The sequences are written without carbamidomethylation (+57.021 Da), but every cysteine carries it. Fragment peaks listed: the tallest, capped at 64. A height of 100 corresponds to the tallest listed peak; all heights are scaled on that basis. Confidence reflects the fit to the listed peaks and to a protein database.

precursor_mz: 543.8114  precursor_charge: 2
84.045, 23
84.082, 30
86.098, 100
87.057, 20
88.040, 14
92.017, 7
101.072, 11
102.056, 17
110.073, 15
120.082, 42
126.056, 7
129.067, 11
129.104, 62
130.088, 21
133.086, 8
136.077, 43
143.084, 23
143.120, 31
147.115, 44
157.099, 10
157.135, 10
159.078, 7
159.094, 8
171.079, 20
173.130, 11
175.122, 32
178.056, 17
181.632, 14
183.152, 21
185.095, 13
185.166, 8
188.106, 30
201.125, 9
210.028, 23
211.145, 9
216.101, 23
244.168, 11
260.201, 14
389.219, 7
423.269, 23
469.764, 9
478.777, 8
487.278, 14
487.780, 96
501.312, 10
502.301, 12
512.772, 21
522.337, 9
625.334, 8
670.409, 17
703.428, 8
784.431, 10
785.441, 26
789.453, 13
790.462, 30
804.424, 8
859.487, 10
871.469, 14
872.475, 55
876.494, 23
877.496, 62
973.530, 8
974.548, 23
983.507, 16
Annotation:
Imm-L/I 86.098
Imm-D 88.040
y1 175.122
a2 183.152
b2 211.145
y3 389.219
y9++ 487.278
y4 502.301
y7 789.453
y8 876.494
y9 973.530
Match: LPSSSLLVDR [firm, 99%]
Modified residues: none
Formula: C47H83N13O16
Precursor mass error: +0.2 ppm
Share of listed intensity explained: 19%
Bond coverage: 6 of 9
Observed mass: 1085.608 Da
Stretches of unproven order: S4-L6, V8-D9

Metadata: The sample derives from Mus musculus. Conditions of this sample: material: keratinocytes; genotype: Cre-inducible TurboID-MAP3K1 transgenic. Enzyme: trypsin. Mass spectrometer: Orbitrap Eclipse. Fragmentation method: HCD.